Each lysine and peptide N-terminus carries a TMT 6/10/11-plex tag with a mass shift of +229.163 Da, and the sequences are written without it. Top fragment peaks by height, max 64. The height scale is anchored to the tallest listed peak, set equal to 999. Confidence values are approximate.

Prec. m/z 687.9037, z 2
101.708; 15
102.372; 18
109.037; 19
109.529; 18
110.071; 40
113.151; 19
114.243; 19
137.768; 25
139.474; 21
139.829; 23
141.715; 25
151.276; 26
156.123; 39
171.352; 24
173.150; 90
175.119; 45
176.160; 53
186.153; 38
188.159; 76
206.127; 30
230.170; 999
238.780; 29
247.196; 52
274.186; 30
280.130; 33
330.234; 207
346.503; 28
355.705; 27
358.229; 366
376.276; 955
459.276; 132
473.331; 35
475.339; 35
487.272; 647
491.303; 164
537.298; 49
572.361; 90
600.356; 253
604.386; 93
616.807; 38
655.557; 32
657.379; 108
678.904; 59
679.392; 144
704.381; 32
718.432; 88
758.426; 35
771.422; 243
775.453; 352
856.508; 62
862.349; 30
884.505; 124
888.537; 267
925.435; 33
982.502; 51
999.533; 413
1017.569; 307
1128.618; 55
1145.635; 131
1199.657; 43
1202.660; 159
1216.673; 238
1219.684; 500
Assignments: y1 +K (376.276), y2 +D (491.303), y3 +L (604.386), y4 +N (718.432), y5 +G (775.453), y6 +I (888.537), b1 +Q (358.229), b2 +E (487.272), b3 +I (600.356), b4 +G (657.379), b5 +N (771.422), b6 +L (884.505), b7 +D (999.533), y5-17 (758.426), b7-17 (982.502), a1 (330.234), a2 (459.276), a3 (572.361), a6 (856.508), precursor-18^2 (678.904), precursor-17^2 (679.392), whole tag (230.170)
Candidates, best first: {"QEIGNLDK": 0.99}
Modified residues: only the fixed ones
Chemical formula: C54[13C]8H105N13[15N]2O19
Precursor error: +0.6 ppm
Cleavages seen: 7 of 7
Measured neutral mass: 1373.793 Da
Residues the ladder does not order: none

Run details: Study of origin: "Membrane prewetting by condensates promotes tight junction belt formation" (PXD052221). The sample under study is from Canis lupus familiaris. Recorded for this sample: strain: MDCK-II. Digestion was done with trypsin. Data were collected on Orbitrap Fusion Lumos.